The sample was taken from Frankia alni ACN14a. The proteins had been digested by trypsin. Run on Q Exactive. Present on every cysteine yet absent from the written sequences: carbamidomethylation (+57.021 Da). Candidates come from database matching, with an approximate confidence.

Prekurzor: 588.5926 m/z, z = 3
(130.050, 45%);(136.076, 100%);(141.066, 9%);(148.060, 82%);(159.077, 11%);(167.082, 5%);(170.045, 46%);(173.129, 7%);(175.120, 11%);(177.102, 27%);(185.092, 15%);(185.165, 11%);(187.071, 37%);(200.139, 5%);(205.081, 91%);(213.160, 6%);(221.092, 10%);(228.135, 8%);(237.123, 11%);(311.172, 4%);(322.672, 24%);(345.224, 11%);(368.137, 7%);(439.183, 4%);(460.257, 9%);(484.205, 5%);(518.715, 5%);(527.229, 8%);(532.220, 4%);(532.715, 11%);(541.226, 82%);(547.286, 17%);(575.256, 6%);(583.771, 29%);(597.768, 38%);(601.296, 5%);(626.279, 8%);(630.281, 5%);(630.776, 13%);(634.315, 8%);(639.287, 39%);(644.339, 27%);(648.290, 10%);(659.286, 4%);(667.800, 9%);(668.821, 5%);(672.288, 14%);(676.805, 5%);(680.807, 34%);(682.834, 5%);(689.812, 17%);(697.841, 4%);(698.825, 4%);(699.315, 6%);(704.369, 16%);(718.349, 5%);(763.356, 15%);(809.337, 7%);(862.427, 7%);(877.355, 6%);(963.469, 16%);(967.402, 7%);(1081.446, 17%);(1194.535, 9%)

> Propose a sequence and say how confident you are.
GFNDTHHSANLTTYGE [near certain, 99%]

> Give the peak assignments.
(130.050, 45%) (y1-H2O);(136.076, 100%) (imm. Y);(141.066, 9%) (int. SA-H2O);(148.060, 82%) (y1);(159.077, 11%) (int. SA);(167.082, 5%) (unassigned);(170.045, 46%) (unassigned);(173.129, 7%) (unassigned);(175.120, 11%) (unassigned);(177.102, 27%) (a2);(185.092, 15%) (unassigned);(185.165, 11%) (unassigned);(187.071, 37%) (y2-H2O);(200.139, 5%) (int. NL-CO);(205.081, 91%) (y2);(213.160, 6%) (unassigned);(221.092, 10%) (int. YG);(228.135, 8%) (int. NL);(237.123, 11%) (unassigned);(311.172, 4%) (unassigned);(322.672, 24%) (unassigned);(345.224, 11%) (unassigned);(368.137, 7%) (unassigned);(439.183, 4%) (unassigned);(460.257, 9%) (unassigned);(484.205, 5%) (b9^2+);(518.715, 5%) (unassigned);(527.229, 8%) (unassigned);(532.220, 4%) (b10-H2O^2+);(532.715, 11%) (b10-NH3^2+);(541.226, 82%) (b10^2+);(547.286, 17%) (unassigned);(575.256, 6%) (unassigned);(583.771, 29%) (unassigned);(597.768, 38%) (b11^2+);(601.296, 5%) (unassigned);(626.279, 8%) (unassigned);(630.281, 5%) (unassigned);(630.776, 13%) (unassigned);(634.315, 8%) (unassigned);(639.287, 39%) (b12-H2O^2+);(644.339, 27%) (unassigned);(648.290, 10%) (b12^2+);(659.286, 4%) (unassigned);(667.800, 9%) (unassigned);(668.821, 5%) (unassigned);(672.288, 14%) (unassigned);(676.805, 5%) (unassigned);(680.807, 34%) (unassigned);(682.834, 5%) (unassigned);(689.812, 17%) (b13-H2O^2+);(697.841, 4%) (unassigned);(698.825, 4%) (unassigned);(699.315, 6%) (unassigned);(704.369, 16%) (unassigned);(718.349, 5%) (unassigned);(763.356, 15%) (unassigned);(809.337, 7%) (b7);(862.427, 7%) (unassigned);(877.355, 6%) (unassigned);(963.469, 16%) (unassigned);(967.402, 7%) (b9);(1081.446, 17%) (b10);(1194.535, 9%) (b11)